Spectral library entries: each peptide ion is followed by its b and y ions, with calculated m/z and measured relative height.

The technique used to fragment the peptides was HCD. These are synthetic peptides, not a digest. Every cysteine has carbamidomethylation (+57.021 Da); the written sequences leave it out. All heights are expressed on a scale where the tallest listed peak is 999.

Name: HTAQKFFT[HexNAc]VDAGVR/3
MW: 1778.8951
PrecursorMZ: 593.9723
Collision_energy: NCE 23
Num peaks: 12
175.119 90 y(1)
239.114 539 b(2)
310.151 60 b(3)
357.190 170 b(6)²⁺
402.246 999 y(4)
430.724 230 b(7)²⁺
438.210 170 b(4)
517.273 420 y(5)
566.305 380 b(5)
616.341 170 y(6)
771.402 310 y(12)²⁺
821.925 270 y(13)²⁺

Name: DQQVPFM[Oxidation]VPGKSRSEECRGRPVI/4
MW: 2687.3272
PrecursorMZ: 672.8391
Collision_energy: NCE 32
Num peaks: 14
132.102 10 y(1)
244.093 350 b(2)
372.151 420 b(3)
429.242 100 y(7)²⁺
471.220 80 b(4)
493.764 40 y(8)²⁺
576.637 50 y(15)³⁺
609.660 30 y(16)³⁺
658.672 30 y(17)³⁺
707.695 50 y(18)³⁺
740.046 999 y(19)³⁺
773.068 140 y(20)³⁺
815.755 60 y(21)³⁺
864.452 80 y(15)²⁺

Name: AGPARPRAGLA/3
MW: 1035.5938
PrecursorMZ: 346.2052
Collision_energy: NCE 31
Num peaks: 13
129.066 140 b(2)
203.139 20 y(2)
226.119 20 b(3)
331.198 20 y(4)
353.709 150 b(7)²⁺
370.730 50 y(7)²⁺
406.248 190 y(8)²⁺
417.738 90 b(9)²⁺
454.775 739 y(9)²⁺
474.280 30 b(10)²⁺
483.286 999 y(10)²⁺
584.352 260 y(6)
706.411 20 b(7)

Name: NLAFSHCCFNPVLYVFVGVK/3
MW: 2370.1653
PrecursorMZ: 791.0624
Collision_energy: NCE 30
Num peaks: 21
147.113 130 y(1)
228.134 500 b(2)
246.181 30 y(2)
299.171 260 b(3)
303.203 250 y(3)
402.271 180 y(4)
549.340 240 y(5)
560.842 140 y(10)²⁺
626.255 190 b(10)²⁺
648.408 200 y(6)
674.782 130 b(11)²⁺
811.471 609 y(7)
830.361 50 b(7)
919.958 40 y(15)²⁺
924.555 999 y(8)
990.392 160 b(8)
1023.624 180 y(9)
1072.526 140 y(18)²⁺
1120.677 450 y(10)
1137.460 140 b(9)
1251.503 470 b(10)

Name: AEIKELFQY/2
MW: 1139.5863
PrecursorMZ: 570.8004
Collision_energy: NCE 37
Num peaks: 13
182.081 999 y(1)
201.087 819 b(2)
310.140 120 y(2)
314.171 190 b(3)
342.700 20 b(6)²⁺
442.266 150 b(4)
457.208 30 y(3)
571.309 569 b(5)
684.393 679 b(6)
827.430 90 y(6)
831.461 180 b(7)
940.514 40 y(7)
959.520 20 b(8)

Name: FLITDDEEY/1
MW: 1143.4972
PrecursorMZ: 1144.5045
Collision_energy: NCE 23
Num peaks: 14
261.160 210 b(2)
311.124 40 y(2)
374.244 170 b(3)
440.166 30 y(3)
475.292 210 b(4)
555.193 30 y(4)
590.318 270 b(5)
670.220 80 y(5)
705.345 370 b(6)
771.268 649 y(6)
834.388 629 b(7)
884.352 360 y(7)
963.431 999 b(8)
997.436 20 y(8)

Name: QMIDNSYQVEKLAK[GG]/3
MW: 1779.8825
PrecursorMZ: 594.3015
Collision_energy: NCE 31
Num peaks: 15
260.106 210 b(2)
261.156 809 y(1)
332.193 569 y(2)
373.190 150 b(3)
445.277 200 y(3)
573.372 260 y(4)
590.322 90 y(9)²⁺
602.260 130 b(5)
689.292 440 b(6)
702.414 909 y(5)
704.857 200 y(11)²⁺
801.483 999 y(6)
852.356 130 b(7)
929.541 519 y(7)
1092.605 150 y(8)

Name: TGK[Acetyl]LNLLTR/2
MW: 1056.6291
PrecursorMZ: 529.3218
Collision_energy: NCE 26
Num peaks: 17
159.076 70 b(2)
175.119 90 y(1)
276.167 230 y(2)
329.182 699 b(3)
389.251 270 y(3)
442.266 140 b(4)
450.287 460 y(7)²⁺
478.798 130 y(8)²⁺
502.335 180 y(4)
556.309 50 b(5)
616.378 739 y(5)
669.393 70 b(6)
729.462 999 y(6)
782.477 30 b(7)
883.525 10 b(8)
899.567 120 y(7)
956.589 60 y(8)